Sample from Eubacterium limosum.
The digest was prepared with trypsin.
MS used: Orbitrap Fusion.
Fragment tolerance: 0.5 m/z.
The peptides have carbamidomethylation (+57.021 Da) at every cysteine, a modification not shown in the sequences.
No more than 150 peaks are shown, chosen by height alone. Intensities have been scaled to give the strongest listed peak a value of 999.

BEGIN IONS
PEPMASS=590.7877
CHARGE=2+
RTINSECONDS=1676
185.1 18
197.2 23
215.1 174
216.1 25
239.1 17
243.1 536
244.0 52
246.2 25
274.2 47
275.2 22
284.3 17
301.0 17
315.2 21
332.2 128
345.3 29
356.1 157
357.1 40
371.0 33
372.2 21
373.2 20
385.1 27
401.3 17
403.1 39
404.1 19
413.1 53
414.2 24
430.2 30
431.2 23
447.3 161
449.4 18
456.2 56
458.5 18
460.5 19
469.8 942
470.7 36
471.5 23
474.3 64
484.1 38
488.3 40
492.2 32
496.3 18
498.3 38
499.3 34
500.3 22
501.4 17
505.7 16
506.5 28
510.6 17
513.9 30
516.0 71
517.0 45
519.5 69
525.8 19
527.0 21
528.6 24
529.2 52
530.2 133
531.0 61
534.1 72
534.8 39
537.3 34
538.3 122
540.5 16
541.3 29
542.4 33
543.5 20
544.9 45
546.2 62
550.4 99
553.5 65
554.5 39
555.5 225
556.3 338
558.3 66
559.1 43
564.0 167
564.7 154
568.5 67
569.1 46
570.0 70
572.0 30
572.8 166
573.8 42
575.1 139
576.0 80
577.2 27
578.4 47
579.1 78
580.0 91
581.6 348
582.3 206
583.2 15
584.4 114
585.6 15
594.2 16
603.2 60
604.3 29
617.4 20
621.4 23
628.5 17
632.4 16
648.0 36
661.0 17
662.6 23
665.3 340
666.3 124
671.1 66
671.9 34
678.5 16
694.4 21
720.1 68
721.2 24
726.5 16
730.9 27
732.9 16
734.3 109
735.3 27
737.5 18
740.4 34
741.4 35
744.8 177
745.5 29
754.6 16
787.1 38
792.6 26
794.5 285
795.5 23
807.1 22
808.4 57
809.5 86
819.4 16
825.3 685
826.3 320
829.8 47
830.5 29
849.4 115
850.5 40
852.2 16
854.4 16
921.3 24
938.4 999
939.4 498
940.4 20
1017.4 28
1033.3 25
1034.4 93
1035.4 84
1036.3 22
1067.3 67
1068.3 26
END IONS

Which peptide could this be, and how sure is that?
IEICAFDGQK [0.99]

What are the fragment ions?
332.2 is y3; 447.3 is y4; 665.3 is y6; 825.3 is y7; 938.4 is y8; 469.8 is y8(2+); 243.1 is b2; 356.1 is b3; 734.3 is b6; 849.4 is b7; 1034.4 is b9; 921.3 is y8-NH3; 1017.4 is b9-NH3; 215.1 is a2; 488.3 is a4; 581.6 is precursor-H2O(2+); 357.1 is b3 13C; 666.3 is y6 13C; 735.3 is b6 13C; 826.3 is y7 13C; 850.5 is b7 13C; 939.4 is y8 13C

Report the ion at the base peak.
The signal at m/z 938.4 corresponds to y8, namely the last 8 residues (ICAFDGQK), charge 1+.